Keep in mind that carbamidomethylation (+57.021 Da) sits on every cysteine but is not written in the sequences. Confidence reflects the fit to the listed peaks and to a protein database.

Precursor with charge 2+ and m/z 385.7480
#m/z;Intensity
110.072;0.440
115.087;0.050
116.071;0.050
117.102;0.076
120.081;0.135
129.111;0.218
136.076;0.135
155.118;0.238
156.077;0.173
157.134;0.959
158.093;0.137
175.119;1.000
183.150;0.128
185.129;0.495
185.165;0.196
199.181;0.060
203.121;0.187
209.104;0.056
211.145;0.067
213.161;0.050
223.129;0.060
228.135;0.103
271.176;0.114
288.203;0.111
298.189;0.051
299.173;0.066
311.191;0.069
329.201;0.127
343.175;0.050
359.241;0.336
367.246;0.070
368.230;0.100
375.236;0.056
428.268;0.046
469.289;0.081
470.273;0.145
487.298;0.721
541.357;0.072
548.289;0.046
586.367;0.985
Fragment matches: y1 at 175.119, y2 at 288.203, y3 at 359.241, y4 at 487.298, y5 at 586.367, b2 at 185.129, y1-NH3 at 158.093, y2-NH3 at 271.176, y4-H2O at 469.289, y4-NH3 at 470.273, a2 at 157.134, internal-LV-CO at 185.165, internal-LV at 213.161, internal-VQ at 228.135, internal-VQA at 299.173
Proposed peptide: ALVQALR
Assignment confidence: 0.99
Mods: none
Molecular formula: C34H63N11O9
Calculated mass: 769.4810 Da
Mass error: +0.6 ppm
Intensity explained: 67%
Protein: Calcium-independent phospholipase A2-gamma (PNPLA8, Q9NP80)
Protein positions: 365-371
Protein's organism: Homo sapiens
Observed mass: 769.481 Da
Residues the ladder does not order: A1-L2

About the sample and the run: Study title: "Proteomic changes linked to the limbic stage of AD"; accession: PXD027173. Sample from Homo sapiens. The sample: material: brain tissue, entorhinal cortex; clinical group: Alzheimer's disease (Braak stage III-IV); extract: NAS-d3 chemical acetylation, unenriched peptides (global proteome and acetylome). Digestion enzyme: trypsin. The measurements used Q Exactive HF as the mass spectrometer and HCD for fragmentation.